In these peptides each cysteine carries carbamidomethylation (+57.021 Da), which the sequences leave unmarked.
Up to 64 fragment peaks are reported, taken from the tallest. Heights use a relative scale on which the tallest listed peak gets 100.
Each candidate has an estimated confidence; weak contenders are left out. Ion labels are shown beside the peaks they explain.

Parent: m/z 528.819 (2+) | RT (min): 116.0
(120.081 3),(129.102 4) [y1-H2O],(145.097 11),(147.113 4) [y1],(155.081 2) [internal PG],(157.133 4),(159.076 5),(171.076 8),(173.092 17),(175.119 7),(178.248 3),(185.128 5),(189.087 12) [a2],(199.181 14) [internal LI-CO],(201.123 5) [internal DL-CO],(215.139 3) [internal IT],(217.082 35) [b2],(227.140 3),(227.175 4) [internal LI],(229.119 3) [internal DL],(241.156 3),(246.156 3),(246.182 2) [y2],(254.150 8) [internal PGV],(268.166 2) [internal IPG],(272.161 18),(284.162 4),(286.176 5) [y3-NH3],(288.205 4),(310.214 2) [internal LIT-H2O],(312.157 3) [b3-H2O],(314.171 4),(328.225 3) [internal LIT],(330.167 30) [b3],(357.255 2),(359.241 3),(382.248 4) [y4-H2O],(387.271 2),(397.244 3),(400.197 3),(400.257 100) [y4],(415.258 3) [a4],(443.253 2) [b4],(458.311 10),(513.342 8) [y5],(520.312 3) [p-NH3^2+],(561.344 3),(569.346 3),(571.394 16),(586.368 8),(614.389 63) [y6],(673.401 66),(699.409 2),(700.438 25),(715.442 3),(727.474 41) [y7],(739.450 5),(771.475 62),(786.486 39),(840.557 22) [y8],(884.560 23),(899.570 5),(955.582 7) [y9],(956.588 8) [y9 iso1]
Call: TDLITIPGVK
Confidence: 0.99
Runners-up: -
Modified residues: none
Elemental formula: C48H85N11O15
Monoisotopic mass: 1055.6227 Da
Explained intensity: 51%
Backbone bonds with an ion: 8 of 9
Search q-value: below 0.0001
Observed mass: 1055.623 Da
Probable second peptide in the scan: TAIAELAVLR (2+), giving b2 173.092, y1 175.119, y2 288.205, y3 387.271, y4 458.311, y5 571.394, y6 700.438, y7 771.475, y8 884.560

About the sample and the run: This one is from Caenorhabditis elegans. Experimental condition: material: whole body; genotype: wild type; treatment: Pseudomonas lurida MYb11; time: 12 h post L4 (young adult); medium: peptone-free medium plates. Proteolysis was carried out with trypsin. Peptides were fragmented with HCD and the spectra were recorded on Orbitrap Fusion Lumos.